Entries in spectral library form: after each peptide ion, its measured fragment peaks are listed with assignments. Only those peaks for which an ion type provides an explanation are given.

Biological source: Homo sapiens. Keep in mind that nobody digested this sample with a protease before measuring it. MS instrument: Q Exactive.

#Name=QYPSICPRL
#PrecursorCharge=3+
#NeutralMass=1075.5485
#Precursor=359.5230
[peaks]
84.045 : 4 imm. Q-NH3,
86.097 : 100 imm. L/I,
132.101 : 4 y1+,
136.075 : 15 imm. Y,
157.097 : 7 internal-PS-CO,
167.081 : 8 internal-PS-H2O,
185.091 : 7 internal-PS,
254.161 : 6 internal-PR,
264.133 : 13 a2+,
274.118 : 9 b2-H2O+,
288.202 : 4 y2+,
292.129 : 9 b2+,
368.227 : 4 y3-NH3+,
385.255 : 43 y3+,
389.181 : 4 b3+,
458.203 : 12 b4-H2O+,
471.237 : 3 y4-NH3+,
476.215 : 3 b4+,
488.264 : 34 y4+
$$$$
Confidence in the match: 99%

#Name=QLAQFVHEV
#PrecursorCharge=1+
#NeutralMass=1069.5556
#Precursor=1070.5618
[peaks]
84.045 : 16 imm. E-H2O,
86.097 : 33 imm. L/I,
101.071 : 32 a1+,
110.071 : 98 imm. H,
120.081 : 13 imm. F,
200.102 : 40 internal-AQ,
214.154 : 13 a2+,
229.118 : 12 y2-H2O+,
237.134 : 27 internal-VH,
242.149 : 24 b2+,
249.098 : 11 internal-HE-H2O,
267.108 : 56 internal-HE,
276.133 : 10 internal-QF,
313.187 : 35 b3+,
347.169 : 18 internal-AQF,
366.176 : 23 y3-H2O+,
384.187 : 100 y3+,
423.233 : 18 b4-H2O+,
424.218 : 45 b4-NH3+,
441.246 : 11 b4+,
483.255 : 14 y4+,
570.303 : 15 b5-H2O+,
571.287 : 45 b5-NH3+,
588.312 : 12 b5+,
807.408 : 10 b7-NH3+,
1053.524 : 12 p-NH3+
$$$$
Confidence in the match: 99%